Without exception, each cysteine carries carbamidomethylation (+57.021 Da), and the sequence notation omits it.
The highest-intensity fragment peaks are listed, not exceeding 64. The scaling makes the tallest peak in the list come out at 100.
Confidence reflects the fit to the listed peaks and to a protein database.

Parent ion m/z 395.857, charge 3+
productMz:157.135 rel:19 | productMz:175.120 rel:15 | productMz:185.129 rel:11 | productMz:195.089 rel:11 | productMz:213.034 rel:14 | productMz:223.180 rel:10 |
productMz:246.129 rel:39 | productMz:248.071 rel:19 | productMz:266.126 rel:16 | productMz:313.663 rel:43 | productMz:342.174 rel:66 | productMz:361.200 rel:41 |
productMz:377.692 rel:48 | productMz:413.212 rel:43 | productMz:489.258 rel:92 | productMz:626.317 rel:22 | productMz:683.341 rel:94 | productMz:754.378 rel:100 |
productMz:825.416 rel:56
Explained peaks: y(1) +R 175.12; y(2) +W 361.20; y(3) +Q 489.26; y(4) +H 626.32; y(4)²⁺ 313.66; y(5) +G 683.34; y(5)²⁺ 342.17; y(6) +A 754.38; y(6)²⁺ 377.69; y(7) +A 825.42; y(7)²⁺ 413.21; b(2) +SC 248.07; internal LA-CO 157.14; internal LA 185.13; internal GH 195.09; internal HQ 266.13
Putative peptide: SCLAAGHQWR (0.99)
Modified residues: only the fixed ones
Chemical formula: C50H76N18O14S
Theoretical neutral mass: 1184.5509 Da
Matched intensity: 92%
Bond coverage: 8 of 9
Protein match: Fat storage-inducing transmembrane protein 1 (Fitm1, Q91V79)
Protein's organism: Mus musculus

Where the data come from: The origin of the sample is Mus musculus. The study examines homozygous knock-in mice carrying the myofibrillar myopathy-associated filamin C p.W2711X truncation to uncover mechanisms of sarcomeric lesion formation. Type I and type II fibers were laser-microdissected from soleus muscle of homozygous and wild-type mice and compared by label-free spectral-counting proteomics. Conditions of this sample: material: soleus muscle fiber sarcoplasm, laser-microdissected; extract: tryptic digest. enzyme=trypsin. The instrument in this experiment was Q Exactive.